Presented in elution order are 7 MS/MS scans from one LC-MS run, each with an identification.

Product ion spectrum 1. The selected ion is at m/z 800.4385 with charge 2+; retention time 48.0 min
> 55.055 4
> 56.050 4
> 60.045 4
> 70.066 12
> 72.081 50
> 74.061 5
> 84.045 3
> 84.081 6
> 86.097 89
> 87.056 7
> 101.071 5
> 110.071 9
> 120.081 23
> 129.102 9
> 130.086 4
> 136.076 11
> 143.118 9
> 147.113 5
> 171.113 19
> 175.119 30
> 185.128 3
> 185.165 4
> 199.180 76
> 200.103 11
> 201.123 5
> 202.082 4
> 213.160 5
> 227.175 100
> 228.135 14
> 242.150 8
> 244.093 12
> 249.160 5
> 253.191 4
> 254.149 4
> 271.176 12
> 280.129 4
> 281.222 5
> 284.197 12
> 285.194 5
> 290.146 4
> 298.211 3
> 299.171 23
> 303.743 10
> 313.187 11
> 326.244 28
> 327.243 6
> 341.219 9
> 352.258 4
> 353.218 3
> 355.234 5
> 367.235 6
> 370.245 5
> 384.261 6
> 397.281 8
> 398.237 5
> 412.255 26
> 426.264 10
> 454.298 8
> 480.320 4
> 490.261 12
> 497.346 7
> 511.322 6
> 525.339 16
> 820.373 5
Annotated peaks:
  175.119 y1 +R
  290.146 y2 +D
  490.261 y4 +TV
  820.373 y7 +TND
  227.175 b2 +LI
  326.244 b3 +V
  397.281 b4 +A
  454.298 b5 +G
  525.339 b6 +A
  199.180 a2
  497.346 a6
  143.118 int(VA-CO)
  171.113 int(VA)
  185.165 int(IV-CO)
  200.103 int(AGA)
  201.123 int(VT)
  213.160 int(IV)
  228.135 int(VAG)
  284.197 int(IVA)
  299.171 int(VAGA)
  341.219 int(IVAG)
  72.081 imm(V)
  74.061 imm(T)
  86.097 imm(L/I)
  87.056 imm(N)
Candidate: LIVAGAVGVTNDTVDR
Confidence: almost certain
Precursor mass error: -0.2 ppm | Measured neutral mass: 1598.862 Da

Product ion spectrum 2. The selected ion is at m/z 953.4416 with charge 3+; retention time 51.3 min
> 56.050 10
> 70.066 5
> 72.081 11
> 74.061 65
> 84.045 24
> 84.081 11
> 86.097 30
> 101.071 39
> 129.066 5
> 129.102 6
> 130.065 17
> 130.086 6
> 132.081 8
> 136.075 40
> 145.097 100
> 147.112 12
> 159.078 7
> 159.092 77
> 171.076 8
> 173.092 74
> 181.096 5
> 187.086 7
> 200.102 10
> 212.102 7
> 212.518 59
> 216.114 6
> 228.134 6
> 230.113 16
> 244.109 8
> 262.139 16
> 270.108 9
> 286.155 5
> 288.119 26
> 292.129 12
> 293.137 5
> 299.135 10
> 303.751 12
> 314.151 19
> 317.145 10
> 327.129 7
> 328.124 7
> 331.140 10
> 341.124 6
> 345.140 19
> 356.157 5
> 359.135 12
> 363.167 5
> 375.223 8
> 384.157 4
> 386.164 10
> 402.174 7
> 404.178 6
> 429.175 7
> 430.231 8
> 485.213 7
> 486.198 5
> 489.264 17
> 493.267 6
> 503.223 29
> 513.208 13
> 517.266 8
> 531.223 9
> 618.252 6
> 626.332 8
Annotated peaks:
  147.112 y1 +K
  74.061 y1++
  262.139 y2 +D
  375.223 y3 +L
  489.264 y4 +N
  626.332 y5 +H
  173.092 b2 +TA
  288.119 b3 +D
  345.140 b4 +G
  531.223 b5 +W
  618.252 b6 +S
  129.102 y1-H2O
  130.086 y1-NH3
  270.108 b3-H2O
  327.129 b4-H2O
  513.208 b5-H2O
  145.097 a2
  317.145 a4
  503.223 a5
  200.102 int(QA)
  212.102 int(TQ-H2O)
  216.114 int(GW-CO)
  228.134 int(NL)
  230.113 int(TQ)
  244.109 int(GW)
  292.129 int(YQ)
  331.140 int(GWS)
  359.135 int(DGW)
  363.167 int(YQA)
  404.178 int(SSTQ)
  430.231 int(STQL)
  72.081 imm(V)
  84.045 imm(Q-NH3)
  84.081 imm(K-NH3)
  86.097 imm(L/I)
  101.071 imm(Q)
  136.075 imm(Y)
  159.092 imm(W)
Candidate: TADGWSSTQLSTYQAQYVMNHNLDK
Confidence: highly likely
Precursor mass error: +1.8 ppm | Measured neutral mass: 2857.303 Da

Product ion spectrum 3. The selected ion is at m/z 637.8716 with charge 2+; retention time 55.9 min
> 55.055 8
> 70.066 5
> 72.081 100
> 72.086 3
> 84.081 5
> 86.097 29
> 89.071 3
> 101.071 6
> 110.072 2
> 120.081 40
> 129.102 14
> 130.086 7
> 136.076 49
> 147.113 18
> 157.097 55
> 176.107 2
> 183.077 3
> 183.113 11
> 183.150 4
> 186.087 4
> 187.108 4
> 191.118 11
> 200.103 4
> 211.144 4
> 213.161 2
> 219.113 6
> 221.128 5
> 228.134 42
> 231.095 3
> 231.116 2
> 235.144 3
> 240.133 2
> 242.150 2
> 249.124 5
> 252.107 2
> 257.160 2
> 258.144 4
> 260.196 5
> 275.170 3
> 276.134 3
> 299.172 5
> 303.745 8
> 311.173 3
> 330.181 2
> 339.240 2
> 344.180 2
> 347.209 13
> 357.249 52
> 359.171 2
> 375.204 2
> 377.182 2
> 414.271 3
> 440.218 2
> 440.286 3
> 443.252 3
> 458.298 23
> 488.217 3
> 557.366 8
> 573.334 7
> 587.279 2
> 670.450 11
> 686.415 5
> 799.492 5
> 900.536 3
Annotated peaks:
  147.113 y1 +K
  260.196 y2 +L
  357.249 y3 +P
  458.298 y4 +T
  557.366 y5 +V
  670.450 y6 +I
  799.492 y7 +E
  900.536 y8 +T
  157.097 b2 +VG
  228.134 b3 +A
  375.204 b4 +F
  130.086 y1-NH3
  339.240 y3-H2O
  440.286 y4-H2O
  587.279 b6-H2O
  129.102 a2
  347.209 a4
  183.150 int(PL-CO)
  191.118 int(AF-CO)
  211.144 int(PL)
  213.161 int(IV)
  219.113 int(AF)
  221.128 int(FT-CO)
  249.124 int(FT)
  276.134 int(GAF)
  344.180 int(TEI)
  377.182 int(GAFT)
  443.252 int(TEIV)
  70.066 imm(P)
  72.081 imm(V)
  84.081 imm(K-NH3)
  86.097 imm(L/I)
  120.081 imm(F)
Candidate: VGAFTEIVTPLK
Confidence: almost certain
Precursor mass error: +0.4 ppm | Protein: Aspartokinase (FTRO_0021060, A0A3F3HD24) | Measured neutral mass: 1273.729 Da

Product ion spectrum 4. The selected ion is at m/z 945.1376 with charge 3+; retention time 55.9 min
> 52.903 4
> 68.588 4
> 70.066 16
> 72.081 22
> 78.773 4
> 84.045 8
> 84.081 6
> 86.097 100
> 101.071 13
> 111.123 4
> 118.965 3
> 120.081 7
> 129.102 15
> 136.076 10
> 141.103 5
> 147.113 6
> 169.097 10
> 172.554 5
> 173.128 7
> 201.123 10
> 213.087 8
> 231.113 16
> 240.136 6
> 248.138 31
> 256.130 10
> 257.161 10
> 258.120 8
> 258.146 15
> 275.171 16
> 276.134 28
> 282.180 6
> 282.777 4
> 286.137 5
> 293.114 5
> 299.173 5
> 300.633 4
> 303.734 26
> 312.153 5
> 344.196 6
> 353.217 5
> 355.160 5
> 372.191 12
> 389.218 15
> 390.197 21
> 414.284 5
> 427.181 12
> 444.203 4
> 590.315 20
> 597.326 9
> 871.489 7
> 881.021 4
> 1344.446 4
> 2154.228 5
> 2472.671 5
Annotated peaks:
  147.113 y1 +K
  275.171 y2 +Q
  390.197 y3 +D
  590.315 y5 +SI
  871.489 y8 +PAI
  276.134 b2 +QF
  389.218 b3 +L
  129.102 y1-H2O
  257.161 y2-H2O
  258.146 y2-NH3
  258.120 b2-H2O
  372.191 b3-NH3
  101.071 a1
  248.138 a2
  141.103 int(PA-CO)
  169.097 int(PA)
  173.128 int(SI-CO)
  201.123 int(SI)
  213.087 int(PD)
  256.130 int(SPA)
  282.180 int(PAI)
  286.137 int(IDG)
  299.173 int(LGQ)
  312.153 int(PDV)
  427.181 int(PDVD)
  597.326 int(PAISID)
  70.066 imm(P)
  72.081 imm(V)
  84.045 imm(Q-NH3)
  84.081 imm(K-NH3)
  86.097 imm(L/I)
  120.081 imm(F)
Candidate: QFLGQM(+15.99)DKPDVDSIDGLSPAISIDQK
Confidence: highly likely
Precursor mass error: +2.1 ppm | Protein: UvrABC system protein A (uvrA, A0ABN9YX64) | Measured neutral mass: 2832.391 Da

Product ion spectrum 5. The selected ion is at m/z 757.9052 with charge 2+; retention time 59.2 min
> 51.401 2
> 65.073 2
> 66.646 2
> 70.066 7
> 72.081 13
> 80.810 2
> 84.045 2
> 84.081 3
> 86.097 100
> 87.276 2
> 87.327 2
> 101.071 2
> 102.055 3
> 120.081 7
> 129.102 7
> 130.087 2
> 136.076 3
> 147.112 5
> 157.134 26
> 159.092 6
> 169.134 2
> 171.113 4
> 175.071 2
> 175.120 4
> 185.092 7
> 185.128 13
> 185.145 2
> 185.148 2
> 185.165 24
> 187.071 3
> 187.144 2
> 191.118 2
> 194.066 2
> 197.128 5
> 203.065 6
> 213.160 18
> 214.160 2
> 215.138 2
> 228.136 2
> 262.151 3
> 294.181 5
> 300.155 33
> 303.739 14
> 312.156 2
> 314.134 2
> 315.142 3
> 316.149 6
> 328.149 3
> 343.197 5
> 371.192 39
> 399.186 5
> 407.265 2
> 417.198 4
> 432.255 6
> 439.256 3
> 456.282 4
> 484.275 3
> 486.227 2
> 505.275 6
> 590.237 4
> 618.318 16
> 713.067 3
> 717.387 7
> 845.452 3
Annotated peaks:
  175.120 y1 +R
  262.151 y2 +S
  432.255 y4 +GI
  618.318 y6 +GE
  717.387 y7 +V
  845.452 y8 +Q
  185.128 b2 +AI
  300.155 b3 +D
  371.192 b4 +A
  484.275 b5 +L
  157.134 a2
  343.197 a4
  456.282 a5
  171.113 int(GI)
  187.071 int(DA)
  228.136 int(QV)
  315.142 int(WQ)
  72.081 imm(V)
  84.045 imm(E-H2O)
  86.097 imm(L/I)
  101.071 imm(Q)
  102.055 imm(E)
  159.092 imm(W)
Candidate: AIDALWQVGEGISR
Confidence: almost certain
Precursor mass error: +4.6 ppm | Measured neutral mass: 1513.796 Da

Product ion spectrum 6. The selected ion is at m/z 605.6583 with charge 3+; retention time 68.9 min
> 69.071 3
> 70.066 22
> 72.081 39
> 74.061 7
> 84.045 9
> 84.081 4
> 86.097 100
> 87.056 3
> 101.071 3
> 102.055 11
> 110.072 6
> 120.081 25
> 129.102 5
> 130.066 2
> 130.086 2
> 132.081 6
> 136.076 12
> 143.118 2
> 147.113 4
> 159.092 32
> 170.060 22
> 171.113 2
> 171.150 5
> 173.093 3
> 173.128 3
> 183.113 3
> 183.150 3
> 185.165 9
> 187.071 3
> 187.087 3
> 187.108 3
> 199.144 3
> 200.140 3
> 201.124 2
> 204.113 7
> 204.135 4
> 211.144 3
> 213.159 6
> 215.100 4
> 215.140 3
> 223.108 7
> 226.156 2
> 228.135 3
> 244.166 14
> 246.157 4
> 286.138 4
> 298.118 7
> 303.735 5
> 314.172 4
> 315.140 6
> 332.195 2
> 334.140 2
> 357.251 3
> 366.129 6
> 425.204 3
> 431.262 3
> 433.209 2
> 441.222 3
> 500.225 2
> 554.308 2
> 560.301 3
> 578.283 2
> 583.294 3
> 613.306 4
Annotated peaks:
  147.113 y1 +K
  74.061 y1++
  244.166 y2 +P
  357.251 y3 +L
  129.102 y1-H2O
  130.086 y1-NH3
  226.156 y2-H2O
  298.118 b2-NH3
  171.150 int(VV-CO)
  183.150 int(LP-CO)
  187.071 int(DA)
  199.144 int(VV)
  200.140 int(QV-CO)
  211.144 int(LP)
  215.140 int(IT)
  228.135 int(QV)
  286.138 int(VDA)
  314.172 int(VVD)
  332.195 int(AFI)
  334.140 int(DAF)
  433.209 int(VDAF)
  500.225 int(TNFH)
  70.066 imm(P)
  72.081 imm(V)
  84.045 imm(Q-NH3)
  84.081 imm(K-NH3)
  86.097 imm(L/I)
  87.056 imm(N)
  101.071 imm(Q)
  110.072 imm(H)
  120.081 imm(F)
  159.092 imm(W)
Candidate: WQVVDAFITNFHLPK
Confidence: highly likely
Precursor mass error: +0.8 ppm | Protein: S-adenosylmethionine:tRNA ribosyltransferase-isomerase (queA, A0A3F3HDJ6) | Measured neutral mass: 1813.953 Da

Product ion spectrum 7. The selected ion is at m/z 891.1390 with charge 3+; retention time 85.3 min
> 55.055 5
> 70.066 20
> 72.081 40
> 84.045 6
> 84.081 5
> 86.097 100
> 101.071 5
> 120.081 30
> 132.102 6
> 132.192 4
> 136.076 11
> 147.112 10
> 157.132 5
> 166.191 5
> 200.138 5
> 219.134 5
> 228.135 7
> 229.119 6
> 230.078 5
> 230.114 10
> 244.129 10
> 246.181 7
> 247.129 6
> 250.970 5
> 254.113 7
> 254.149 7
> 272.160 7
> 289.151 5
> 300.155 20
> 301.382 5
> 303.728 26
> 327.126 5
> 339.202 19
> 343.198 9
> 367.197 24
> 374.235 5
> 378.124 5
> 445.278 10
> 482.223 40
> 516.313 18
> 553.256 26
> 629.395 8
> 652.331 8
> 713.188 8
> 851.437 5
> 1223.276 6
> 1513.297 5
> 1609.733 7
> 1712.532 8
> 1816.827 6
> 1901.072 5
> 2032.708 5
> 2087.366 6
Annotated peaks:
  147.112 y1 +K
  246.181 y2 +V
  374.235 y3 +Q
  445.278 y4 +A
  516.313 y5 +A
  629.395 y6 +I
  254.113 b3 +(-17.03)-QAA
  367.197 b4 +L
  482.223 b5 +D
  553.256 b6 +A
  652.331 b7 +V
  84.045 a1
  339.202 a4
  200.138 int(QV-CO)
  228.135 int(QV)
  229.119 int(LD)
  230.114 int(QT)
  244.129 int(TAA)
  254.149 int(AVT-H2O)
  272.160 int(AVT)
  300.155 int(ALD)
  343.198 int(AVTA)
  72.081 imm(V)
  84.081 imm(K-NH3)
  86.097 imm(L/I)
  101.071 imm(Q)
  120.081 imm(F)
Candidate: (-17.03)-QAALDAVTAAVTGNTFQTADLIAAQVK
Confidence: highly likely
Precursor mass error: +3.3 ppm | Protein: DUF1542 domain-containing protein (FTRO_0010680, A0A3F3GW66) | Measured neutral mass: 2670.395 Da

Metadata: The sample was taken from Fructobacillus tropaeoli. Experimental condition: strain: CRL 2034; material: cell-free extract; medium: MRSf; time: 24 h growth; extract: size-exclusion chromatography selenium peak fraction, trypsin digest. The enzyme used for digestion was trypsin. The measurements used Q Exactive HF as the mass spectrometer and HCD for fragmentation.